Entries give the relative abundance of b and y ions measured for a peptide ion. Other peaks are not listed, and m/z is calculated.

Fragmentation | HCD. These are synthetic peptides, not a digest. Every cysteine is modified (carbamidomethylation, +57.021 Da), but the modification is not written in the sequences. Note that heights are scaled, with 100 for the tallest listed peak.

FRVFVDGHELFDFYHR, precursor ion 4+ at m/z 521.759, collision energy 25
-----
156.593  5.0 = y2++
175.119  9.0 = y1
238.124  11.0 = y3++
304.177  1.0 = b2
311.658  44.0 = y4++
312.178  34.0 = y2
369.172  4.0 = y5++
421.868  8.0 = y9+++
440.876  78.0 = y10+++
442.706  5.0 = y6++
475.241  38.0 = y3
479.218  7.0 = y11+++
479.748  11.0 = b8++
499.248  14.0 = y7++
512.241  2.0 = y12+++
544.270  21.0 = b9++
550.314  11.0 = b4
563.769  18.0 = y8++
594.286  2.0 = y14+++
600.812  25.0 = b10++
622.310  11.0 = y4
632.299  5.0 = y9++
637.306  2.0 = b15+++
649.382  5.0 = b5
660.810  8.0 = y10++
674.346  10.0 = b11++
718.323  14.0 = y11++
731.859  100.0 = b12++
737.337  7.0 = y5
764.409  37.0 = b6
805.394  16.0 = b13++
821.430  9.0 = b7
884.405  1.0 = y6
-----

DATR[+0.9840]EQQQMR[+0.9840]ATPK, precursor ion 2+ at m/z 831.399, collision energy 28
-----
147.113  4.0 = y1
187.071  20.0 = b2
244.166  100.0 = y2
288.119  26.0 = b3
345.213  47.0 = y3
416.250  25.0 = y4
445.204  4.0 = b4
573.336  15.0 = y5
574.247  4.0 = b5
704.376  13.0 = y6
830.364  3.0 = b7
832.435  35.0 = y7
958.422  3.0 = b8
960.493  30.0 = y8
1088.552  29.0 = y9
1217.594  39.0 = y10
-----

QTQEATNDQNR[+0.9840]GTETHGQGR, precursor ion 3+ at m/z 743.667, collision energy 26
-----
230.114  27.0 = b2
277.643  5.0 = y5++
328.167  11.0 = y6++
392.688  4.0 = y7++
417.220  11.0 = y4
471.723  27.0 = y9++
487.215  5.0 = b4
550.266  5.0 = y10++
554.279  5.0 = y5
558.252  6.0 = b5
607.287  13.0 = y11++
655.327  6.0 = y6
671.316  21.0 = y12++
723.316  84.0 = b13++
728.830  16.0 = y13++
785.851  64.0 = y14++
836.375  100.0 = y15++
871.894  87.0 = y16++
936.415  61.0 = y17++
942.439  32.0 = y9
1000.444  40.0 = y18++
1050.968  4.0 = y19++
-----

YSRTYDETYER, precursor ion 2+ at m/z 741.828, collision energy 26
-----
175.119  34.0 = y1
251.103  2.0 = b2
304.162  2.0 = y2
407.204  11.0 = b3
467.225  2.0 = y3
568.273  24.0 = y4
616.781  6.0 = y9++
654.773  2.0 = b10++
660.297  4.0 = y10++
671.315  2.0 = b5
697.315  94.0 = y5
786.342  100.0 = b6
812.342  7.0 = y6
915.384  18.0 = b7
1016.432  7.0 = b8
1076.453  15.0 = y8
1179.495  6.0 = b9
1308.538  25.0 = b10
-----

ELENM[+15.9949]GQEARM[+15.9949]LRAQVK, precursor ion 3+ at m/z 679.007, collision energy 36
-----
147.113  26.0 = y1
243.134  40.0 = b2
246.181  9.0 = y2
372.177  3.0 = b3
445.277  6.0 = y4
486.219  2.0 = b4
509.303  3.0 = y8++
544.821  26.0 = y9++
609.343  21.0 = y10++
701.883  100.0 = y12++
775.401  37.0 = y13++
832.422  49.0 = y14++
896.943  52.0 = y15++
953.485  6.0 = y16++
-----

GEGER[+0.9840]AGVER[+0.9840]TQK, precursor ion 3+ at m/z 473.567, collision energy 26
-----
147.113  3.0 = y1
187.071  34.0 = b2
244.093  3.0 = b3
331.677  1.0 = y5++
373.135  2.0 = b4
409.722  11.0 = y7++
445.241  25.0 = y8++
523.783  12.0 = y9++
533.304  2.0 = y4
588.304  5.0 = y10++
616.815  100.0 = y11++
662.347  4.0 = y5
761.415  1.0 = y6
818.437  6.0 = y7
889.474  7.0 = y8
-----

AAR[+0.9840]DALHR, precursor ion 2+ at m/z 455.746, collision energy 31
-----
143.081  30.0 = b2
175.119  25.0 = y1
300.167  2.0 = b3
306.167  9.0 = y5++
312.178  18.0 = y2
384.709  6.0 = y6++
420.228  5.0 = y7++
425.262  19.0 = y3
496.299  42.0 = y4
611.326  100.0 = y5
768.411  8.0 = y6
-----

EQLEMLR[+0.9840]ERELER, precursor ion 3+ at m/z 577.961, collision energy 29
-----
175.119  6.0 = y1
258.108  12.0 = b2
351.698  2.0 = y5++
416.220  13.0 = y6++
417.246  2.0 = y3
494.762  21.0 = y7++
546.288  2.0 = y4
551.304  45.0 = y8++
616.824  89.0 = y9++
681.346  93.0 = y10++
737.888  100.0 = y11++
-----

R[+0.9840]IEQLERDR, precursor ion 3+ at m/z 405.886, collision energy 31
-----
175.119  12.0 = y1
223.627  4.0 = y3++
288.148  2.0 = y4++
290.146  2.0 = y2
344.690  6.0 = y5++
408.720  24.0 = y6++
473.241  100.0 = y7++
521.270  2.0 = b8++
529.783  24.0 = y8++
-----

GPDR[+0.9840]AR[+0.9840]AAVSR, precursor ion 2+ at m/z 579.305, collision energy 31
-----
155.081  17.0 = b2
175.119  8.0 = y1
262.151  23.0 = y2
270.108  35.0 = b3
361.219  17.0 = y3
427.194  7.0 = b4
432.257  38.0 = y4
498.231  4.0 = b5
503.294  100.0 = y5
550.794  2.0 = y10++
660.379  34.0 = y6
731.416  63.0 = y7
888.501  4.0 = y8
1003.528  5.0 = y9
-----

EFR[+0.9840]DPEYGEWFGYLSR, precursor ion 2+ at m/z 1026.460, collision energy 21
-----
175.119  14.0 = y1
262.151  31.0 = y2
277.118  4.0 = b2
375.235  34.0 = y3
434.203  30.0 = b3
538.298  11.0 = y4
549.230  44.0 = b4
595.320  48.0 = y5
742.388  41.0 = y6
752.349  43.0 = y12++
809.862  16.0 = y13++
888.405  29.0 = y14++
928.468  36.0 = y7
938.389  18.0 = b7
939.404  3.0 = b15++
1057.510  11.0 = y8
1114.532  69.0 = y9
1124.453  5.0 = b9
1277.595  32.0 = y10
1310.532  11.0 = b10
1406.638  5.0 = y11
1457.601  4.0 = b11
1503.690  100.0 = y12
1618.717  40.0 = y13
-----